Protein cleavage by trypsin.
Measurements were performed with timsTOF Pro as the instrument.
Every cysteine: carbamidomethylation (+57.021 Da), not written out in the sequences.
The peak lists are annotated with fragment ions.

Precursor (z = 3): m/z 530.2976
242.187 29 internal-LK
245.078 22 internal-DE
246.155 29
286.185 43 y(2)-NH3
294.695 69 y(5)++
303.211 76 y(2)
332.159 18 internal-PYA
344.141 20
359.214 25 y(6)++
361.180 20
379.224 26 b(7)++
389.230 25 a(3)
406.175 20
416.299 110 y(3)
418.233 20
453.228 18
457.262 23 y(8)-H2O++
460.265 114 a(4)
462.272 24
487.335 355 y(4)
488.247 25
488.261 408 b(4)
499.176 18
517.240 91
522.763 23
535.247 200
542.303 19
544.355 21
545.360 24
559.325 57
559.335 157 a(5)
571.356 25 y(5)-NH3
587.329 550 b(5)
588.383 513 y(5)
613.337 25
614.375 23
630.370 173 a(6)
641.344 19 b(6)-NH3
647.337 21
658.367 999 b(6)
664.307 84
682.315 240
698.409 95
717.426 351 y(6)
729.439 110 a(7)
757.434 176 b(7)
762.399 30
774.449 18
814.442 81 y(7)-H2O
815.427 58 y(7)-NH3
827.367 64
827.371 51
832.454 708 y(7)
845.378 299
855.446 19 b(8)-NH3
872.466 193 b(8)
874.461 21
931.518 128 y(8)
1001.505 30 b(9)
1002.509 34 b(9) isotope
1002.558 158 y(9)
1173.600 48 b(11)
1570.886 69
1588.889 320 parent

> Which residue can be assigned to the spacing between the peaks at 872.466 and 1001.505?
The two peaks differ by 129.039; this matches glutamate (E), residue mass 129.043.

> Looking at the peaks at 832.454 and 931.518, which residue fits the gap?
The gap equals 99.064 and corresponds to valine (V), which has a residue mass of 99.068.

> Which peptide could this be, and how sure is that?
1. RPYAVAVDETALKR | 0.99
Another precursor seems to contribute: DVYFSSDAR (2+), giving 246.155: y(2), 361.180: y(3), 535.247: y(5), 682.315: y(6), 845.378: y(7)